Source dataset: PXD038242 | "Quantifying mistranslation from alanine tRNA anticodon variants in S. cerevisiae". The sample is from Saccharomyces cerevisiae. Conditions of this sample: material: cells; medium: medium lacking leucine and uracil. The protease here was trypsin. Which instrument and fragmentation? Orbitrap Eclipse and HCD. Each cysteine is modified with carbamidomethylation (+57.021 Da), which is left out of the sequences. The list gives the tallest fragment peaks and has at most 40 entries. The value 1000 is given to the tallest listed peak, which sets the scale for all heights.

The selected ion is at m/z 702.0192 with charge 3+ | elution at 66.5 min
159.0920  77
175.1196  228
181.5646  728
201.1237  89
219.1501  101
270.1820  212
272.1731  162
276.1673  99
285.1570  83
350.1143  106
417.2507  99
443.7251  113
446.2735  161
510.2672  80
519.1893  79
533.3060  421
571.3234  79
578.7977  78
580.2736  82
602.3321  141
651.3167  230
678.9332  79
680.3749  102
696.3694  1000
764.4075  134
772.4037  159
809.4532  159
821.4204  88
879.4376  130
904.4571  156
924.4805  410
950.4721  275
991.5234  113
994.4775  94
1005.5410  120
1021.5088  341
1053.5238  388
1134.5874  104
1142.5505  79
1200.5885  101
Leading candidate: FVK(ac)NASNTFEDIYSK(ac)TR
Conf.: 85%
Mods: acetylation on K3 and acetylation on K15
Elemental formula: C94H142N24O31
Precursor error: +4.0 ppm
Backbone bonds with an ion: 11 of 16
Source protein: Mitochondrial division protein 1 (MDV1, P47025)
Location: 67-83
Protein's organism: Saccharomyces cerevisiae
Stretches of unproven order: F1-K3, N4-A5, S6-T8
Peaks accounted for:
696.3694  y5
533.3060  y4
924.4805  y7
1053.5238  y8
175.1196  y1
270.1820  internal-VK(ac)
446.2735  y3
809.4532  y6
904.4571  b8
602.3321  b5
443.7251  b8-H2O++
219.1501  a2
1200.5885  y9
417.2507  b3
276.1673  y2
285.1570  internal-K(ac)N